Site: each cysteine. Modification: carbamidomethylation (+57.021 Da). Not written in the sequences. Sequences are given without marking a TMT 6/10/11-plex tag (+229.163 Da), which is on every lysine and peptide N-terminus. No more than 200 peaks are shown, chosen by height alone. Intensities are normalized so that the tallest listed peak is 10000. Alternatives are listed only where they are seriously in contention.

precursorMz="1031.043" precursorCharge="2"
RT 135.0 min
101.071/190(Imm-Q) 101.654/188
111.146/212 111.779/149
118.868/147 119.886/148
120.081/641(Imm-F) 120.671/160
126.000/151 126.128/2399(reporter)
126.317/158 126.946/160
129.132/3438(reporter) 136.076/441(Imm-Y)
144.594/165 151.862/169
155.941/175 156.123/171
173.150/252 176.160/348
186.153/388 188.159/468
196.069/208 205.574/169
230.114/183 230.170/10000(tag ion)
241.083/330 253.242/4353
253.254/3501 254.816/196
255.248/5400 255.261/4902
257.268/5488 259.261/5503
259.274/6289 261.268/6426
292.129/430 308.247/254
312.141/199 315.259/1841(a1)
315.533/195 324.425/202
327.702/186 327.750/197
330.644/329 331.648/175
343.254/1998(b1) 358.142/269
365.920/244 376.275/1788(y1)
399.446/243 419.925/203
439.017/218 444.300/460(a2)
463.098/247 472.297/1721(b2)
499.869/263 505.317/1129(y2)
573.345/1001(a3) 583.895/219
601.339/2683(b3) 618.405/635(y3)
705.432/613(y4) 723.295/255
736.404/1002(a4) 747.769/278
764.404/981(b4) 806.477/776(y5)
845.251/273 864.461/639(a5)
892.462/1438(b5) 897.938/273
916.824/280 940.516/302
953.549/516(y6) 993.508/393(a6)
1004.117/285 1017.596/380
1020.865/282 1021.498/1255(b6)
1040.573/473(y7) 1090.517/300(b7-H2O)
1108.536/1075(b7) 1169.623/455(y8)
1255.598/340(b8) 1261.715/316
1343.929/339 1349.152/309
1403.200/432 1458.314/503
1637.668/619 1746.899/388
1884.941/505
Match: IEEYQESFTSIEK [99%]
PTMs: only the fixed ones; Cleavages seen: 12 of 12; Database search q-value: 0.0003; Protein: Delta(3,5)-Delta(2,4)-dienoyl-CoA isomerase, mitochondrial (MGAL_10B055141, A0A8B6EPU1); Taxon: Mytilus galloprovincialis; Order taken from the database: none

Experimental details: Sample species: Mytilus galloprovincialis. The sample: material: oocytes; multiplexed conditions: seawater control, DMSO 1.5 M, ethylene glycol 1.5 M, each cryoprotectant with flash freezing or monitored slow freezing; fraction: 3. Proteins were proteolysed with trypsin. The mass spectrometer used for acquisition was LTQ Orbitrap Elite.